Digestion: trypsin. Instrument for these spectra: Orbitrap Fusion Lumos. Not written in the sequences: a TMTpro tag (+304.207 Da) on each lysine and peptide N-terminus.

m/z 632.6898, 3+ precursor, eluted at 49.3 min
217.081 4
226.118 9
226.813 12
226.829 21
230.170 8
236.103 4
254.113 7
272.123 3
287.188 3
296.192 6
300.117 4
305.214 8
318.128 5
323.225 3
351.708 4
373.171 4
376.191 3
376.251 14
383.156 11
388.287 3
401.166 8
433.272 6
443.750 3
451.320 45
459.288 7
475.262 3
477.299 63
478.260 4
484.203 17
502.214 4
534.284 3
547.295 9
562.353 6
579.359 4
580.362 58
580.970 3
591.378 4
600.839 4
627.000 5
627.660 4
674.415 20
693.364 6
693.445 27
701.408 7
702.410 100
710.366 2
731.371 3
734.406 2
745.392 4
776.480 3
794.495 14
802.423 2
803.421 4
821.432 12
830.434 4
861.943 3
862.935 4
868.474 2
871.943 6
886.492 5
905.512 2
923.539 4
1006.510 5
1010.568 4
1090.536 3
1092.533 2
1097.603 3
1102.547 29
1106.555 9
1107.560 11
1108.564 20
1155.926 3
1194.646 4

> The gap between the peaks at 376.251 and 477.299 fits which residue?
A gap of 101.048 fits threonine (T), residue mass 101.048.

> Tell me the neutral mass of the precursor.
In daltons, 1895.048, from (m/z − 1.00728) × 3.

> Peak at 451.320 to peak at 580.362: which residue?
Here the gap is 129.042, a match for glutamate (E) with its residue mass of 129.043.

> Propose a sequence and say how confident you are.
ATPQPSSETLEK
Reliability: 99%

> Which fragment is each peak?
b4 702.410 | b2 477.299 | y2 580.362 | y1 451.320 | y3 693.445 | a4 674.415 | b1 376.251 | y4 794.495 | int(PQ) 226.118 | int(PSSE) 401.166 | intact tag 305.214 | int(PSS-H2O) 254.113 | b2-H2O 459.288 | y2-H2O 562.353 | int(SET) 318.128 | b6 886.492 | y6 1010.568 | int(SET-H2O) 300.117 | y8 1194.646 | int(PSSET) 502.214 | y5 923.539 | int(SE) 217.081 | y4-H2O 776.480 | y7 1097.603 | int(PSS) 272.123
Another precursor seems to contribute: GADVSSAGQGAFAVNSR, charge 3, m/z 633.33; its peaks: y3 376.191 | b2 433.272 | y4 475.262 | y6 693.364 | b6 821.432 | y10 1006.510